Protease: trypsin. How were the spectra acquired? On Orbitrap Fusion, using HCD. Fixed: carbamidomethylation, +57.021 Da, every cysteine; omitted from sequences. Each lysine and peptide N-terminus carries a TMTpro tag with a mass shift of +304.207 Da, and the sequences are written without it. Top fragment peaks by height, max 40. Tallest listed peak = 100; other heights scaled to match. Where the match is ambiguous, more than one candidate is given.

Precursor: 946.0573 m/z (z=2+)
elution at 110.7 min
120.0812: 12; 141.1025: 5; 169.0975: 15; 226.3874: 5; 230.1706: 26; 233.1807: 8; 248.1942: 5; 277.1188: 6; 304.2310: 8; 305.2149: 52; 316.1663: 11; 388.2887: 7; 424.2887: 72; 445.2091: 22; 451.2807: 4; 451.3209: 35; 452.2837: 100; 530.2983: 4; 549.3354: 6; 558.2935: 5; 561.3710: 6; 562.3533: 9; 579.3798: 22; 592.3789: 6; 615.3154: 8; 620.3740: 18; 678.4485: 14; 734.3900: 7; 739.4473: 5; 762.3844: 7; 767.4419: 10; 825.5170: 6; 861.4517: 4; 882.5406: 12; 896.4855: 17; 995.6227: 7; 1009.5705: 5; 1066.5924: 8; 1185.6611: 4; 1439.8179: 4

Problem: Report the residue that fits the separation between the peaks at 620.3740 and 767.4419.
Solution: Observed difference: 147.0679. Matching residue: phenylalanine (F). Residue mass: 147.0684.

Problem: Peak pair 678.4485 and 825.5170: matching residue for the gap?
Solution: The two peaks differ by 147.0685; this matches phenylalanine (F), residue mass 147.0684.

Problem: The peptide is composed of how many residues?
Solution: 11 residues long.

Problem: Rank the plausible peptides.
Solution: FPAFELGFVQK 99%

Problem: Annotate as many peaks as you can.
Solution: 120.0812 imm. F, 141.1025 int PA-CO, 169.0975 int PA, 277.1188 int FE, 305.2149 intact tag, 316.1663 int PAF, 424.2887 a1, 445.2091 int PAFE, 451.3209 y1, 452.2837 b1, 549.3354 b2, 558.2935 int PAFEL, 561.3710 y2-H2O, 562.3533 y2-NH3, 579.3798 y2, 592.3789 a3, 615.3154 int PAFELG, 620.3740 b3, 678.4485 y3, 739.4473 a4, 767.4419 b4, 825.5170 y4, 882.5406 y5, 896.4855 b5, 995.6227 y6, 1009.5705 b6, 1066.5924 b7, 1439.8179 y10

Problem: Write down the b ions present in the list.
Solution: b1, b2, b3, b4, b5, b6 and b7.

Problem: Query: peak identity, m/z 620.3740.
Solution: Peak m/z 620.3740 -> b3: the first 3 residues (FPA), charge 1+.

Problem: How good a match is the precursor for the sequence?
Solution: The calculated m/z comes out at 946.0523, for an error of +5.3 ppm.